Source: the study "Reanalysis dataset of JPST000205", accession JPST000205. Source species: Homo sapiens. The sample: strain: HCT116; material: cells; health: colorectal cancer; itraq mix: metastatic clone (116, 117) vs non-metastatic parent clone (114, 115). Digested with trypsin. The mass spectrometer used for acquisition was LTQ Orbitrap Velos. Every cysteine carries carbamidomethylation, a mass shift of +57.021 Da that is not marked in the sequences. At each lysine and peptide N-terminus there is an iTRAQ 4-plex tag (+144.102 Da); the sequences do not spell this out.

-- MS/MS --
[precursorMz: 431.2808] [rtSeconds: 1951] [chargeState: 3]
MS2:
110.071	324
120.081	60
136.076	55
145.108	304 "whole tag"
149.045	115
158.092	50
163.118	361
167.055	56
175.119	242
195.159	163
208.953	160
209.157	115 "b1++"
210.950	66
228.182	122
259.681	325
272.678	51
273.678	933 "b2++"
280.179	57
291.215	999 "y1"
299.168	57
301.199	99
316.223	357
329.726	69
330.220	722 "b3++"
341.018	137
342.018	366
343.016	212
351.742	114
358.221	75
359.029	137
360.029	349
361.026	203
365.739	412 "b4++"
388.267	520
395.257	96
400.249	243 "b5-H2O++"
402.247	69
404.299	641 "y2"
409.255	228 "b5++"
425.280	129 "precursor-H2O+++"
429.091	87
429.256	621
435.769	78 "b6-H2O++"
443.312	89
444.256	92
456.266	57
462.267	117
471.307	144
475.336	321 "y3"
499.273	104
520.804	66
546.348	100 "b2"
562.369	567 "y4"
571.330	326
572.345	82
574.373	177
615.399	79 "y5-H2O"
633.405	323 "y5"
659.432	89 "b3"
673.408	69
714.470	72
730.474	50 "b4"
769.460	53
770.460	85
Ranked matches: {"KELASALK": "99%"}
Monoisotopic mass: 1290.8237 Da
Mass error: -2.4 ppm
Intensity explained: 46%
Backbone bonds with an ion: 7 of 7
Precursor neutral mass: 1290.821 Da
Order taken from the database: none